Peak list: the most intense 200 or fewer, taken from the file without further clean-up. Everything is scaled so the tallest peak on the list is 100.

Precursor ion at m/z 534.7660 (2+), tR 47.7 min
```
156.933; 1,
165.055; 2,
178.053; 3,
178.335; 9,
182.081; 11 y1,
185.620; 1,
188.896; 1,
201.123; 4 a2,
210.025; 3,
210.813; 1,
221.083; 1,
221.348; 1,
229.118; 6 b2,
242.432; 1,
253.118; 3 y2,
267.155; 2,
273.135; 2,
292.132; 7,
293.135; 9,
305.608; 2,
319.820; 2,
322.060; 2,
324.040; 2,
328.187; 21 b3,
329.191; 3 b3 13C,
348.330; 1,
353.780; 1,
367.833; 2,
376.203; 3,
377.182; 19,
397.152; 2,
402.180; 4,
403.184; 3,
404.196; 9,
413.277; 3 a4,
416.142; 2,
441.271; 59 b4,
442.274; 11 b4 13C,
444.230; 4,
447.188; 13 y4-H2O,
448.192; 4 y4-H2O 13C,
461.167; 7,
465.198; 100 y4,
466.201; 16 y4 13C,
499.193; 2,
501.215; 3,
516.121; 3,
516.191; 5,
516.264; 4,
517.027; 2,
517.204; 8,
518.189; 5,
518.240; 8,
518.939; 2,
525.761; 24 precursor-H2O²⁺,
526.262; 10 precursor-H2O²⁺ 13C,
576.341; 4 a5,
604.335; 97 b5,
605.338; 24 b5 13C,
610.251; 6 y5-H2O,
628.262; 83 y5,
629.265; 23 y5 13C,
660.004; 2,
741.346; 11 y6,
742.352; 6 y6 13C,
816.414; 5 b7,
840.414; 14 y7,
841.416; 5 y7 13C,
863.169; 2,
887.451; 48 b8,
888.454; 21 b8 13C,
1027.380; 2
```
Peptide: DIVIYPDAY (99%)
Modifications: none; Elemental formula: C51H73N9O16; Calculated monoisotopic mass: 1067.5175 Da; Intensity explained: 80%; Bonds covered: 6 of 8; Stretches of unproven order: D1-I2, P6-D7

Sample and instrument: Sample source (organism): Staphylococcus aureus. Live cells labelled with biotinylated probes (2 µM) or DMSO, lysed in RIPA, streptavidin enrichment, on-bead trypsin digestion, C18 cleanup; nanoLC C18 60 min gradient, Orbitrap Exploris 480 DDA Top20; Proteome Discoverer 2.5. Recorded for this sample: strain: USA300 JE2; material: cells; medium: tryptic soy agar with 100 mM MgCl2; time: 24 h growth; extract: streptavidin enrichment of probe-labelled proteins. The proteins were cleaved with trypsin. Dissociation method: CID.